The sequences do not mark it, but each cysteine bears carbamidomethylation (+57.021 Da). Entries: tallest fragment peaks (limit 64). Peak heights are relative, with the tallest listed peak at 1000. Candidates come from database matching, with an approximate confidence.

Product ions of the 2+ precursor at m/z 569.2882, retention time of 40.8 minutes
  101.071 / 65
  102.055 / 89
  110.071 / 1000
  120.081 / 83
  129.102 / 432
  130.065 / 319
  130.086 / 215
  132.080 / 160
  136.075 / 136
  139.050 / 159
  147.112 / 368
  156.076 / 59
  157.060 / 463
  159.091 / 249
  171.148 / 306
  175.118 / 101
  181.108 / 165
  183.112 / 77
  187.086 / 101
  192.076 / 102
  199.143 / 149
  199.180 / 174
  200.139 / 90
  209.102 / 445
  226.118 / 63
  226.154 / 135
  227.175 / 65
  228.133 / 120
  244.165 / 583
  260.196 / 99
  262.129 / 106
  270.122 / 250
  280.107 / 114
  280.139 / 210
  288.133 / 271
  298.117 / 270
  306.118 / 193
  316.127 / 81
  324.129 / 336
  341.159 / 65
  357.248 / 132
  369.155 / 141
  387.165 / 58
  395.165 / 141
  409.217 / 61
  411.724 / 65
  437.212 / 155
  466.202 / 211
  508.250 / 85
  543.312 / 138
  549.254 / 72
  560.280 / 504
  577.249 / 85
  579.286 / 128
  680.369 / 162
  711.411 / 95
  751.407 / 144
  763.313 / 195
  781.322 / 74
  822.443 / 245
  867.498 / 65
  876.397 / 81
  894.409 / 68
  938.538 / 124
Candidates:
- EWAAHADLPK, probability 0.99
PTMs: none; Formula: C52H76N14O15; Precursor error: +0.3 ppm; Protein: Citrate synthase (bma-cts-1, A0A0H5S3C9); Taxon: Brugia malayi; Order taken from the database: E1-W2, A6-D7
Assigned peaks:
a1 102.055
Imm-H 110.071
y1-H2O 129.102
y1-NH3 130.086
y1 147.112
Imm-W 159.091
int AH-CO 181.108
int AH 209.102
y2-H2O 226.154
y2 244.165
int AAH 280.139
a2 288.133
b2-H2O 298.117
b2 316.127
int HAD 324.129
y3 357.248
b3-H2O 369.155
b3 387.165
int AHAD 395.165
y8++ 411.724
int HADL 437.212
y5 543.312
precursor-H2O++ 560.280
b5-H2O 577.249
y6 680.369
y7 751.407
b7-H2O 763.313
b7 781.322
y8 822.443
b8-H2O 876.397
b8 894.409

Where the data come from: Sample organism: Brugia malayi. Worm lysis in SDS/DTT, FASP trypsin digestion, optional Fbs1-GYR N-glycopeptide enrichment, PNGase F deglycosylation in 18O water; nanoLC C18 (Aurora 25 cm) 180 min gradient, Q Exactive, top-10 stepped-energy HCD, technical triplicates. Conditions of this sample: material: microfilariae; time: microfilariae; treatment: PNGase F deglycosylation in 18O water; extract: total tryptic peptides (no enrichment). Enzyme used for proteolysis: trypsin. The peptide ions were fragmented by HCD; the mass spectrometer was Q Exactive.